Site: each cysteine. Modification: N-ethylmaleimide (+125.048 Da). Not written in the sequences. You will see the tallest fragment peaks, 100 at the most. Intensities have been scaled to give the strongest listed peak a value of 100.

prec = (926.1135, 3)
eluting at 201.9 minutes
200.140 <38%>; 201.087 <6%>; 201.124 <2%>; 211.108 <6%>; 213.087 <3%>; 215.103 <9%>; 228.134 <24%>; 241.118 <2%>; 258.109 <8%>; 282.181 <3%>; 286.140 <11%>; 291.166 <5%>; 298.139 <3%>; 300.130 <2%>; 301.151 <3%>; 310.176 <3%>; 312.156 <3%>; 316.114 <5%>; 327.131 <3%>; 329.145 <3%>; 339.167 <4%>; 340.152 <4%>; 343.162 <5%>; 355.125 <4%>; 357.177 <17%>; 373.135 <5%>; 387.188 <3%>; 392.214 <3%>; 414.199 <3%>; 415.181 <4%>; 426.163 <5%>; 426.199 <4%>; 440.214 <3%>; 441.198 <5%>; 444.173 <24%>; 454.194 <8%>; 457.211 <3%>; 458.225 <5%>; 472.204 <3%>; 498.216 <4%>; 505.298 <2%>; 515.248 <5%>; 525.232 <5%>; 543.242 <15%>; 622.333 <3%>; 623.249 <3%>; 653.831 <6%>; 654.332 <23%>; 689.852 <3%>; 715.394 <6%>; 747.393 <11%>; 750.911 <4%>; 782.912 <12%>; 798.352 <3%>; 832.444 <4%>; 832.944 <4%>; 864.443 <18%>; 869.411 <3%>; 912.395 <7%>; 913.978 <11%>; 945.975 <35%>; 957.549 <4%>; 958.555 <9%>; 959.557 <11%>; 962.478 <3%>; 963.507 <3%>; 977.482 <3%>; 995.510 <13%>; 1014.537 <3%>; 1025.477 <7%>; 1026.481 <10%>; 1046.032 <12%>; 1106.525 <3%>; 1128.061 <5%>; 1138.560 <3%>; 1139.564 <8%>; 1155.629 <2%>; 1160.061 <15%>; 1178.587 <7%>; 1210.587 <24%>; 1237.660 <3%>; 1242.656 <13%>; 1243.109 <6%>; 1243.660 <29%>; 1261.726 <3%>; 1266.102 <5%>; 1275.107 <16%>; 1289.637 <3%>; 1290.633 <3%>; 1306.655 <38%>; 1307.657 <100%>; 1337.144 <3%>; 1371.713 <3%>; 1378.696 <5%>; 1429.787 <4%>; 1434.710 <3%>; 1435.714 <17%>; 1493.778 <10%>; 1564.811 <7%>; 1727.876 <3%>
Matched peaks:
y3+ 291.166
y4+ 392.214
y5+ 505.298
y13+ 1493.778
y13++ 747.393
y14+ 1564.811
y14++ 782.912
y15+ 1727.876
y15++ 864.443
y16++ 945.975
y17++ 995.510
y18++ 1046.032
y19++ 1160.061
y20++ 1210.587
y21++ 1275.107
b2+ 228.134
b3+ 357.177
b4+ 458.225
y13-CH4SO+ 1429.787
y13-CH4SO++ 715.394
y14-CH4SO++ 750.911
y15-CH4SO++ 832.444
y16-CH4SO++ 913.978
y17-CH4SO++ 963.507
y19-CH4SO++ 1128.061
y20-CH4SO++ 1178.587
y21-CH4SO++ 1243.109
y21-H2O++ 1266.102
b2-NH3+ 211.108
b3-H2O+ 339.167
b3-NH3+ 340.152
b4-H2O+ 440.214
b4-NH3+ 441.198
a2+ 200.140
API internal 282.181
y15-CH4SO++ M+1 832.944
Rank 1: NLETCTVYYAPINFRDVM[+15.9949]LTSGK (confident)
Modifications: oxidation on M18
Formula: C123H190N30O39S2
Explained intensity: 41%
Precursor neutral mass: 2775.319 Da

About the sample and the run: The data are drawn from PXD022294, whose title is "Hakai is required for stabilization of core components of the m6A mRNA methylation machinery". Sample organism: Drosophila melanogaster. Proteins were digested with trypsin. The peptide ions were fragmented by HCD; the mass spectrometer was Q Exactive Plus.